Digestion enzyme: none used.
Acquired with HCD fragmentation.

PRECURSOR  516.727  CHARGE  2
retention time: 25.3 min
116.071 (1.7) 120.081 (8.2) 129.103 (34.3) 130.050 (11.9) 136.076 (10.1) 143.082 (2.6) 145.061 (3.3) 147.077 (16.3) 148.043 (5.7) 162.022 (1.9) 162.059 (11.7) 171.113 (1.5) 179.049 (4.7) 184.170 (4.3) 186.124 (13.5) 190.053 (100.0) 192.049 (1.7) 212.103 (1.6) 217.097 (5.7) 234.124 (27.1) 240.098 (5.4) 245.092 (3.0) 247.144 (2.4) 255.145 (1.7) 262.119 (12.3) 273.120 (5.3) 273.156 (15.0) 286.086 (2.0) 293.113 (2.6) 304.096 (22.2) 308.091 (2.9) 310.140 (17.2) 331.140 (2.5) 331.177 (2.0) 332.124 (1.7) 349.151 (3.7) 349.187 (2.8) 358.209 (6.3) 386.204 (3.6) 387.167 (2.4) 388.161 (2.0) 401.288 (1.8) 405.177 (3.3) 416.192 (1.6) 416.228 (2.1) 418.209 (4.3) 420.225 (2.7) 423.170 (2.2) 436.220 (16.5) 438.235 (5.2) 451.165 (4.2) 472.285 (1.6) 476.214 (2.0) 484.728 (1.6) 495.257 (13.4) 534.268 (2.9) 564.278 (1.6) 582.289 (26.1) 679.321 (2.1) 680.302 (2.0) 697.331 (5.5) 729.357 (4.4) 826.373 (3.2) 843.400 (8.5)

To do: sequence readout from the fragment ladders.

With m/z 516.727 and charge 2+, the precursor has a neutral mass of 1031.439 Da.

y ions, from the C-terminus, starting at water plus a proton (19.018):
y1 147.077: +128.059 = Q
y2 310.140: +163.063 = Y
y3 438.235: +128.095 = K
y4 495.257: +57.022 = G
y5 582.289: +87.032 = S
y6 729.357: +147.068 = F
y7 843.400: +114.043 = N
Intact peptide (MH+) less the final y ion: 189.05 = M(+15.99) with the terminal +42.01

From the N-terminus, the b series, with one proton (1.007) as its origin:
b1 190.053: +189.046 = M(+15.99) with the terminal +42.01
b2 304.096: +114.043 = N
b3 451.165: +147.069 = F

So the match is (+42.01)-M(+15.99)NFSGKYQ, and its mass works out to 1031.438 Da.

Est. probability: 0.99
Explained peaks: 147.077: y1, 310.140: y2, 438.235: y3, 495.257: y4, 582.289: y5, 729.357: y6, 843.400: y7, 190.053: b1, 304.096: b2, 451.165: b3, 130.050: y1-NH3, 293.113: y2-NH3, 420.225: y3-H2O, 564.278: y5-H2O, 826.373: y7-NH3, 240.098: b2-CH4SO, 286.086: b2-H2O, 387.167: b3-CH4SO, 162.059: a1, 423.170: a3, 484.728: precursor-CH4SO++, 145.061: int. SG, 186.124: int. GK, 234.124: int. NF-CO, 255.145: int. SGK-H2O, 262.119: int. NF, 273.156: int. SGK, 331.140: int. NFS-H2O, 349.151: int. NFS, 349.187: int. GKY, 436.220: int. SGKY, 120.081: immonium F, 136.076: immonium Y